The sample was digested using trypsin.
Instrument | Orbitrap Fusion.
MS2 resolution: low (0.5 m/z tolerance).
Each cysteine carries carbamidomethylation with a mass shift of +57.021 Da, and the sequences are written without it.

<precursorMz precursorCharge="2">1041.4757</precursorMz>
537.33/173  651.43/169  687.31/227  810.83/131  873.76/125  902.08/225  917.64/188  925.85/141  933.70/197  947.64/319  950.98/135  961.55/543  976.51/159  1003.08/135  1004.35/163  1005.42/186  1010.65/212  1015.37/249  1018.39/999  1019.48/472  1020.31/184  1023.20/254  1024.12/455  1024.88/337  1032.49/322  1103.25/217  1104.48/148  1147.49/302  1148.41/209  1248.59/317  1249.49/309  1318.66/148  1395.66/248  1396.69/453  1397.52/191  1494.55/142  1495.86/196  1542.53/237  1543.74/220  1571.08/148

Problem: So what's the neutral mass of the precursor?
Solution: The calculation (m/z − 1.00728) × 2 returns 2080.937 Da.

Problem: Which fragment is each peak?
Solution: {"537.33": "y5", "651.43": "y6", "961.55": "y9", "1018.39": "y10", "1147.49": "y11", "1248.59": "y12", "1395.66": "y13", "1542.53": "y14", "947.64": "y17(2+)", "687.31": "b6", "1032.49": "prec-H2O(2+)", "1019.48": "y10 iso1", "1148.41": "y11 iso1", "1249.49": "y12 iso1"}

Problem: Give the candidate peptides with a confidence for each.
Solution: GMFGFFFTEGPVNNFGDAK, probability 99%

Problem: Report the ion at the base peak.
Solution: Identity of m/z 1018.39: y10 - the last 10 residues (GPVNNFGDAK), charge 1+.

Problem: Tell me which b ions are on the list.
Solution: b6.

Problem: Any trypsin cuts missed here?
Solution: None present.

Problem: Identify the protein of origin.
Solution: glutamate-1-semialdehyde 2,1-aminomutase (KP509_01G045800, A0A8T2VKA4), residues 420 to 438.